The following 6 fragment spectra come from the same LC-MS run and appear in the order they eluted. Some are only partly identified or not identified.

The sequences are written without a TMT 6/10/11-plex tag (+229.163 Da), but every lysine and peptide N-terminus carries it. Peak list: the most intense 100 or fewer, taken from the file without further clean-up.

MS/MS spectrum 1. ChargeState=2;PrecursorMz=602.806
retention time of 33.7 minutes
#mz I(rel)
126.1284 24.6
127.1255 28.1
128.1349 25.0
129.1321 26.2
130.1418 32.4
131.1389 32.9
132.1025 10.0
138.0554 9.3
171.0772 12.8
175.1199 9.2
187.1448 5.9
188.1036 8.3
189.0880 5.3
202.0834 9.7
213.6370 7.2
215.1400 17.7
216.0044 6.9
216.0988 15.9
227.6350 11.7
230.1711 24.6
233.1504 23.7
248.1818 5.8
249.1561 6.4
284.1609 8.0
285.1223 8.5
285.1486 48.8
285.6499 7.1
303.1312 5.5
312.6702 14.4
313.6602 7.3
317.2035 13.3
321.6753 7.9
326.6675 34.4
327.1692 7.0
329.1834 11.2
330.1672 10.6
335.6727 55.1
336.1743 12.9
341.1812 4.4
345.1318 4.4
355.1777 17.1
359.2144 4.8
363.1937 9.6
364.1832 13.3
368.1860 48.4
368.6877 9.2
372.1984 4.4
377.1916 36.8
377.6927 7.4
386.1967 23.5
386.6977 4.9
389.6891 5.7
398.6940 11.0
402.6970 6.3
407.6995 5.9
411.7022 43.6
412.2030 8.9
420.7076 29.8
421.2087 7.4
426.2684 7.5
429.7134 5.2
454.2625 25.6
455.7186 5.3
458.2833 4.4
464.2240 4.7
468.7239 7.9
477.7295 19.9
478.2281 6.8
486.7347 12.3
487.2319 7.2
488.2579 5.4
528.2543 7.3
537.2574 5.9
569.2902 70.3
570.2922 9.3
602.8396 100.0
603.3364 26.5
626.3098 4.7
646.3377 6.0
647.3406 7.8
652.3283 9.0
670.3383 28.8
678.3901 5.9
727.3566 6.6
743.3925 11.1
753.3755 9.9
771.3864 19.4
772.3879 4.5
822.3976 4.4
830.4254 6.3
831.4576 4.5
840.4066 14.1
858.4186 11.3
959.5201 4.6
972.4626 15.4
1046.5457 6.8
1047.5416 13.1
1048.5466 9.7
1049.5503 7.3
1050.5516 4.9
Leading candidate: SHDTTSNTL (near certain)
Mods: only the fixed ones | Molecular formula: C46[13C]4H82N13[15N]O20 | Share of listed intensity explained: 60% | Species: Homo sapiens | Cleavage: one end was not made by the enzyme
Peak assignments:
126.1284 tag reporter
127.1255 tag reporter
128.1349 tag reporter
129.1321 tag reporter
130.1418 tag reporter
131.1389 tag reporter
132.1025 y1
171.0772 TS-H2O internal
188.1036 NT-CO internal
189.0880 TS internal
202.0834 SN internal
215.1400 y2-H2O
216.0988 NT internal
230.1711 tag ion
233.1504 y2
285.1223 TSN-H2O internal
303.1312 TSN internal
317.2035 b1
326.6675 b4-H2O++
327.1692 b4-H2O++ 13C
329.1834 y3-H2O
330.1672 y3-NH3
335.6727 b4++
336.1743 b4++ 13C
377.1916 b5-H2O++
377.6927 b5-H2O++ 13C
386.1967 b5++
386.6977 b5++ 13C
420.7076 b6-H2O++
421.2087 b6-H2O++ 13C
426.2684 a2
429.7134 b6++
454.2625 b2
477.7295 b7-H2O++
478.2281 b7-H2O++ 13C
486.7347 b7++
487.2319 b7++ 13C
528.2543 b8-H2O++
537.2574 b8++
569.2902 b3
570.2922 b3 13C
652.3283 b4-H2O
670.3383 b4
743.3925 a5
753.3755 b5-H2O
771.3864 b5
772.3879 b5 13C
830.4254 a6
840.4066 b6-H2O
858.4186 b6
972.4626 b7

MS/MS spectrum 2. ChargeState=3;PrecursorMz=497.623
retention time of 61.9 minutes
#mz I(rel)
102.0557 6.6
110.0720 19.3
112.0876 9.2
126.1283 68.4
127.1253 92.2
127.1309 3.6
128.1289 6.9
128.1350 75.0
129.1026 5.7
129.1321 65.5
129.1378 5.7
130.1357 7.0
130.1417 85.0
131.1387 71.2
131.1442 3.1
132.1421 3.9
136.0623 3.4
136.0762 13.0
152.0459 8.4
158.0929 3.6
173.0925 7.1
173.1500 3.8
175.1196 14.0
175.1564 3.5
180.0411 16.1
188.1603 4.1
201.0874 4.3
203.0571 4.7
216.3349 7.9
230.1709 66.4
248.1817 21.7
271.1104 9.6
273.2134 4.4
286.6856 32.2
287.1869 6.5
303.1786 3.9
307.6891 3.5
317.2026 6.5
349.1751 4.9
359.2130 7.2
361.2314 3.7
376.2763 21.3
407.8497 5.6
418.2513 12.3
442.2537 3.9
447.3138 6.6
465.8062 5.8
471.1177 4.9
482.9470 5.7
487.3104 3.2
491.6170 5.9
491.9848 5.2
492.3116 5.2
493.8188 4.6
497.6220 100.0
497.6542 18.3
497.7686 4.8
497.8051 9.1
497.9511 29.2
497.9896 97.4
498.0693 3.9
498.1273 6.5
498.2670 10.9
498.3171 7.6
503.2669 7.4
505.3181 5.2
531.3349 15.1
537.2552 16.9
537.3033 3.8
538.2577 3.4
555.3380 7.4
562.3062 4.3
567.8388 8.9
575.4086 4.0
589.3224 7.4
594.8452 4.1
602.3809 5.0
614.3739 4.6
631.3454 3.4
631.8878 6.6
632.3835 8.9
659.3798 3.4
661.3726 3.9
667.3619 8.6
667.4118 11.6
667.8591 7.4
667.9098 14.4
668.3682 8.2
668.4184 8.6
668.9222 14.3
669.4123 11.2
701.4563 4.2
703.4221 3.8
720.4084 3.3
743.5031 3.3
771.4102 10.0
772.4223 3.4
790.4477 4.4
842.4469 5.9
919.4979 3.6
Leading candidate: STLTASEIRQR (near certain)
Mods: only the fixed ones | Molecular formula: C59[13C]4H112N19[15N]O21 | Share of listed intensity explained: 58% | Species: Homo sapiens | Cleavage: one end was not made by the enzyme
Peak assignments:
102.0557 Imm-E
112.0876 Imm-R-NH3
126.1283 tag reporter
127.1253 tag reporter
127.1309 tag reporter
128.1289 tag reporter
128.1350 tag reporter
129.1321 tag reporter
129.1378 tag reporter
130.1357 tag reporter
130.1417 tag reporter
131.1387 tag reporter
131.1442 tag reporter
132.1421 tag reporter 13C
158.0929 y1-NH3
175.1196 y1
230.1709 tag ion
286.6856 y4++
287.1869 y4++ 13C
303.1786 y2
317.2026 b1
418.2513 b2
442.2537 y3-NH3
491.6170 prec-H2O+++
497.6220 prec+++
531.3349 b3
537.3033 y9++
555.3380 y4-NH3
594.8452 b9++
614.3739 b4-H2O
632.3835 b4
703.4221 b5
771.4102 y6-NH3
790.4477 b6
842.4469 y7-NH3
919.4979 b7

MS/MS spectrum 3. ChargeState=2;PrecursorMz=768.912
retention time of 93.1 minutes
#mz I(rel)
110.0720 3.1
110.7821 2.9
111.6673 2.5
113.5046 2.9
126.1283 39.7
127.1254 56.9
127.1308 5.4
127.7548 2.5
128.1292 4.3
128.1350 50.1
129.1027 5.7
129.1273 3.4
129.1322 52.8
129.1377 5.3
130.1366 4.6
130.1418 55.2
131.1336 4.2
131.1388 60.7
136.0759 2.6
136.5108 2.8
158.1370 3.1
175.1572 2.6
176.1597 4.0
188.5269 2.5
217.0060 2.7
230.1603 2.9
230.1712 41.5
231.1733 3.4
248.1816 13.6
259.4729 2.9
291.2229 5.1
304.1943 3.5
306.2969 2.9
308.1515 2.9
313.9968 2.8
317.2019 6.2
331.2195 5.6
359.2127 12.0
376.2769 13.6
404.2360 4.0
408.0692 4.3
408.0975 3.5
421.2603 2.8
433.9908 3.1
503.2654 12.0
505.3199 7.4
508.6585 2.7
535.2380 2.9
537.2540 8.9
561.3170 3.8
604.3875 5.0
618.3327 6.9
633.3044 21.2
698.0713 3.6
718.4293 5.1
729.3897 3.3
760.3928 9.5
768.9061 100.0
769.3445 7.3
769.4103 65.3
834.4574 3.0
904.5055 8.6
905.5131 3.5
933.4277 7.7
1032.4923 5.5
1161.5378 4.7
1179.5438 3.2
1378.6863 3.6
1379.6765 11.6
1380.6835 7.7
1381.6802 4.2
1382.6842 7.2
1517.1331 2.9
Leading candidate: SSNDWNVEK (near certain)
Mods: only the fixed ones | Molecular formula: C61[13C]8H107N15[15N]2O22 | Share of listed intensity explained: 76% | Species: Homo sapiens | Cleavage: one end was not made by the enzyme
Peak assignments:
126.1283 tag reporter
127.1254 tag reporter
127.1308 tag reporter
128.1292 tag reporter
128.1350 tag reporter
129.1273 tag reporter
129.1322 tag reporter
129.1377 tag reporter
130.1366 tag reporter
130.1418 tag reporter
131.1336 tag reporter
131.1388 tag reporter
230.1712 tag ion
231.1733 tag ion 13C
317.2019 b1
376.2769 y1
404.2360 b2
505.3199 y2
604.3875 y3
633.3044 b4
718.4293 y4
760.3928 prec-NH3++
768.9061 prec++
769.4103 prec++ 13C
904.5055 y5
905.5131 y5 13C
933.4277 b6
1032.4923 b7
1161.5378 b8

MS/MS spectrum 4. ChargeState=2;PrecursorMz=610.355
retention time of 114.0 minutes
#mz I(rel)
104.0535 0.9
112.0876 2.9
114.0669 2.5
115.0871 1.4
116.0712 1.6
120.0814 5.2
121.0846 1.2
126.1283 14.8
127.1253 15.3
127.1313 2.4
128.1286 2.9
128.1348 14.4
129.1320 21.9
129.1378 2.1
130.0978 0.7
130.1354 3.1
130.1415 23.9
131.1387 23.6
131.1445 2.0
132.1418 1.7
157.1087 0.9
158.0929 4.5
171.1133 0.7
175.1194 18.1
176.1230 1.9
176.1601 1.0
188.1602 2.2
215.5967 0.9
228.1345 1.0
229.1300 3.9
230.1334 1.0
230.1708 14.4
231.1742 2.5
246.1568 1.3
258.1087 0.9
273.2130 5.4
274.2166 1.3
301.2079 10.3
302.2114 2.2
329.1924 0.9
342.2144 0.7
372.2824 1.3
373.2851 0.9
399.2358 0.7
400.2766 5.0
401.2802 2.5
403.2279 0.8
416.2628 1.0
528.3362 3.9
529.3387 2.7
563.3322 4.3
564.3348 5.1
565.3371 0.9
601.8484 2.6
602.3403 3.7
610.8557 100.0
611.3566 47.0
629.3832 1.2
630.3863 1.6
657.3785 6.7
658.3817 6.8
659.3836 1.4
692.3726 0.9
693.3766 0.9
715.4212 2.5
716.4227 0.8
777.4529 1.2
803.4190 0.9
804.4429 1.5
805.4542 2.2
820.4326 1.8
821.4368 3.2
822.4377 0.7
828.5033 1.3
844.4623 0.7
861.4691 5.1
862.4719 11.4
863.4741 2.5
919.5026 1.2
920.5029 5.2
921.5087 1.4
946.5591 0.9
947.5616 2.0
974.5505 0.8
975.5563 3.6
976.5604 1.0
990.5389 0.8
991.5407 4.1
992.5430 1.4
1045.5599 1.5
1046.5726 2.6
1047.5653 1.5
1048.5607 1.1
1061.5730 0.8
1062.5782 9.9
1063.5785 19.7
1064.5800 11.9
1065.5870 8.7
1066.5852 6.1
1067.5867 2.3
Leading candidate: AVQEFGLAR (near certain)
Mods: only the fixed ones | Molecular formula: C52[13C]4H91N14[15N]O15 | Share of listed intensity explained: 45% | Species: Homo sapiens
Peak assignments:
112.0876 Imm-R-NH3
120.0814 Imm-F
121.0846 Imm-F 13C
126.1283 tag reporter
127.1253 tag reporter
127.1313 tag reporter
128.1286 tag reporter
128.1348 tag reporter
129.1320 tag reporter
129.1378 tag reporter
130.1354 tag reporter
130.1415 tag reporter
131.1387 tag reporter
131.1445 tag reporter
132.1418 tag reporter 13C
157.1087 y1-H2O
158.0929 y1-NH3
175.1194 y1
176.1230 y1 13C
229.1300 y2-NH3
230.1334 y2-NH3 13C
230.1708 tag ion
231.1742 tag ion 13C
246.1568 y2
273.2130 a1
274.2166 a1 13C
301.2079 b1
302.2114 b1 13C
342.2144 y3-NH3
372.2824 a2
399.2358 y4-NH3
400.2766 b2
401.2802 b2 13C
416.2628 y4
528.3362 b3
529.3387 b3 13C
563.3322 y5
629.3832 a4
657.3785 b4
692.3726 y6
804.4429 b5
820.4326 y7
861.4691 b6
919.5026 y8
946.5591 a7
974.5505 b7

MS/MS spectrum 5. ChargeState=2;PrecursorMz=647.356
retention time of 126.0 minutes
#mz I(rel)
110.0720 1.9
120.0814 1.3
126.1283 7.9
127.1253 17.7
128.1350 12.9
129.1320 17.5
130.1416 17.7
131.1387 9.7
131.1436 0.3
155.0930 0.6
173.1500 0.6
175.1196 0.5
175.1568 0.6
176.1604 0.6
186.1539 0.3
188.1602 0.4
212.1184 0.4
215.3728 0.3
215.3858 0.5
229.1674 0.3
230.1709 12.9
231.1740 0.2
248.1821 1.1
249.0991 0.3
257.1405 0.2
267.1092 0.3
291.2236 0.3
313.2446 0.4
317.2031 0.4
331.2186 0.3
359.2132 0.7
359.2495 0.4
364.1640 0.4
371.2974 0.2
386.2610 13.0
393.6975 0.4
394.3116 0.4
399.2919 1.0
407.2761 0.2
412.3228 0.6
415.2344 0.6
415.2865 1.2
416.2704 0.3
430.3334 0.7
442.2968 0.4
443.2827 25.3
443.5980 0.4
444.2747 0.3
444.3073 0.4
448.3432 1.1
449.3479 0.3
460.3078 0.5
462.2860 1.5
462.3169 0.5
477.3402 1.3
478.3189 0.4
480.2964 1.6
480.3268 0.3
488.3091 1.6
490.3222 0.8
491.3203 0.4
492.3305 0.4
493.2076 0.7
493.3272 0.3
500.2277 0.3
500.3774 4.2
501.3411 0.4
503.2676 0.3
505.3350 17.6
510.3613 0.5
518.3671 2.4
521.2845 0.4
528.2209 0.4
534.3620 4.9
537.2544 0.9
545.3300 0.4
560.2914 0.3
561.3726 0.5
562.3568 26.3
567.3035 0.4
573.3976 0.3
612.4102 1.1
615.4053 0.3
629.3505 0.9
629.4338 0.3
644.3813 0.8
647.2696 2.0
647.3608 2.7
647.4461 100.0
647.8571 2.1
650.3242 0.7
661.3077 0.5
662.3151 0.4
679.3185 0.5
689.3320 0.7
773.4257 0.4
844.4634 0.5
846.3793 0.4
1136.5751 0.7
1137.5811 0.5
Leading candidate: SVLDEAFQR (likely)
Peak assignments:
120.0814 Imm-F
126.1283 tag reporter
127.1253 tag reporter
128.1350 tag reporter
129.1320 tag reporter
130.1416 tag reporter
131.1387 tag reporter
131.1436 tag reporter
175.1196 y1
230.1709 tag ion
231.1740 tag ion 13C
317.2031 b1
416.2704 b2
521.2845 y4
644.3813 b4
650.3242 y5
773.4257 b5
844.4634 b6

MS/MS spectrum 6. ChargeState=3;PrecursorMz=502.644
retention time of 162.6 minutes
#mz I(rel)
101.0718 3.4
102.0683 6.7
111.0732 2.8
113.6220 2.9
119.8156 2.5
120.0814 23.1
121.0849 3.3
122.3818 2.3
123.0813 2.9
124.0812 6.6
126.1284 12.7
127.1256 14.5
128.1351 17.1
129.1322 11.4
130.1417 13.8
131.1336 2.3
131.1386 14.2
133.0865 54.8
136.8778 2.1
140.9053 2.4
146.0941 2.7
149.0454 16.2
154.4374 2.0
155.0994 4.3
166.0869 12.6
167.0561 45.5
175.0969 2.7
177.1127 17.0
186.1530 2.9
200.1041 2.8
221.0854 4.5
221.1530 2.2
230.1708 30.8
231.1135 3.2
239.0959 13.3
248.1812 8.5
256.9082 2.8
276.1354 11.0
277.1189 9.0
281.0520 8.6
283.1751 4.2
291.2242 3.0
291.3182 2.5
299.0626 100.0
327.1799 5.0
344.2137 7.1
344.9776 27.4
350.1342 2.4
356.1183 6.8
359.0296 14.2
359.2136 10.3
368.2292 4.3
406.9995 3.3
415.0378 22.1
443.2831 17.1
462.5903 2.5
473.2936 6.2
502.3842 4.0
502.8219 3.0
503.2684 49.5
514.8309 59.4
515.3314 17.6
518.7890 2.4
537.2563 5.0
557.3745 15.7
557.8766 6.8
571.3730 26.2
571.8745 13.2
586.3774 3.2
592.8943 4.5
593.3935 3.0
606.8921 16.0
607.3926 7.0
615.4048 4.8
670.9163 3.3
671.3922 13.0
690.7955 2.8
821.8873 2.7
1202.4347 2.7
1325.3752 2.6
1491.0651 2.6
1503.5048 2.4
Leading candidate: NVIDKLAQF (near certain)
Mods: only the fixed ones | Molecular formula: C64[13C]8H118N14[15N]2O18 | Share of listed intensity explained: 40% | Species: Homo sapiens | Cleavage: one end was not made by the enzyme
Peak assignments:
101.0718 Imm-Q
120.0814 Imm-F
121.0849 Imm-F 13C
126.1284 tag reporter
127.1256 tag reporter
128.1351 tag reporter
129.1322 tag reporter
130.1417 tag reporter
131.1336 tag reporter
131.1386 tag reporter
166.0869 y1
230.1708 tag ion
276.1354 y2-H2O
277.1189 y2-NH3
344.2137 b1
443.2831 b2
514.8309 b5++
515.3314 b5++ 13C
571.3730 b6++
571.8745 b6++ 13C
586.3774 IDK internal
606.8921 b7++
607.3926 b7++ 13C
670.9163 b8++
671.3922 b4

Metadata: Sample origin: Homo sapiens. The study develops a quantitative immunopeptidomics platform that uses heavy isotope-coded peptide MHC standards and TMT multiplexing to measure MHC class I peptide repertoire changes. Melanoma cell lines were treated with the CDK4/6 inhibitor palbociclib (1 or 10 µM, 72 h) or DMSO, with three biological replicates per condition pooled into TMT 6-plex runs; interferon-gamma stimulation was also profiled. MHC class I peptides immunoprecipitated with heavy-labelled hipMHC standards added, size-exclusion filtered, TMT 6-plex labelled, SP3 cleanup; C18 trap and analytical capillary column, Q Exactive HF-X. The peptides come from proteins digested with trypsin. Fragmentation technique: HCD.